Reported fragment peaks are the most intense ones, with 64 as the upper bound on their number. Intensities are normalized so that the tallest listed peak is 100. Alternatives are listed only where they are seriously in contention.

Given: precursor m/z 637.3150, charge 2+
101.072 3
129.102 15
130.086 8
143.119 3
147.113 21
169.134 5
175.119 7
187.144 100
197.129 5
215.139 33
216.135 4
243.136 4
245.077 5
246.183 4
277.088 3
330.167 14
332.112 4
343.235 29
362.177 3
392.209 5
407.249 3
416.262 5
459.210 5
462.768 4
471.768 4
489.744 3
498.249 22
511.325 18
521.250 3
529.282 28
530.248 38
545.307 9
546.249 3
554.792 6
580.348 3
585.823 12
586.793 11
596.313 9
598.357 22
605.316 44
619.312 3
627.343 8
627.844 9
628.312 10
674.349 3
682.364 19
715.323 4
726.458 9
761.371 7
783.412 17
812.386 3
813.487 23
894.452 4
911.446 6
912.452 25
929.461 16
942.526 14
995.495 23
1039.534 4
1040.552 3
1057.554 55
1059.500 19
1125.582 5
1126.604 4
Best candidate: TLM[Oxidation]ETHEQIR
Estimated confidence: 0.99
Mods: oxidation on M3; Calculated monoisotopic mass: 1272.6132 Da; Mass error: +1.7 ppm; Intensity explained: 50%; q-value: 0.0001; Protein match: Elongation factor 2 (fusA, Q6LXI2); Position in protein: 13-22; Species: Methanococcus maripaludis; Precursor neutral mass: 1272.615 Da; Order taken from the database: Q8-I9
Peak annotations: 101.072 [Imm-Q] | 175.119 [y(1)] | 187.144 [a(2)] | 197.129 [b(2)-H2O] | 215.139 [b(2)] | 362.177 [b(3)] | 392.209 [y(6)^2+] | 416.262 [y(3)] | 498.249 [y(8)-CH4SO^2+] | 530.248 [y(8)^2+] | 545.307 [y(4)] | 554.792 [y(9)-CH4SO^2+] | 586.793 [y(9)^2+] | 605.316 [precursor-CH4SO^2+] | 628.312 [precursor-H2O^2+] | 682.364 [y(5)] | 783.412 [y(6)] | 894.452 [y(7)-H2O] | 912.452 [y(7)] | 995.495 [y(8)-CH4SO] | 1059.500 [y(8)]
Probable co-eluting peptide: TLDESKSPAPVK (2+, m/z 636.35): 147.113 [y(1)] | 246.183 [y(2)] | 330.167 [b(3)] | 343.235 [y(3)] | 459.210 [b(4)] | 511.325 [y(5)] | 598.357 [y(6)] | 761.371 [b(7)] | 813.487 [y(8)] | 929.461 [b(9)] | 942.526 [y(9)] | 1057.554 [y(10)] | 1125.582 [b(11)]

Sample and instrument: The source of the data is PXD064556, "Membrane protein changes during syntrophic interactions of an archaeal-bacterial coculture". Organisms in this study: Nitratidesulfovibrio vulgaris str. Hildenborough and Methanococcus maripaludis S2. The sample: treatment: monoculture; material: whole cells; medium: CCMA medium, anaerobic, 37 °C; time: stationary phase. Proteins were subjected to digestion with trypsin. Measured on Orbitrap Exploris 480 (HCD).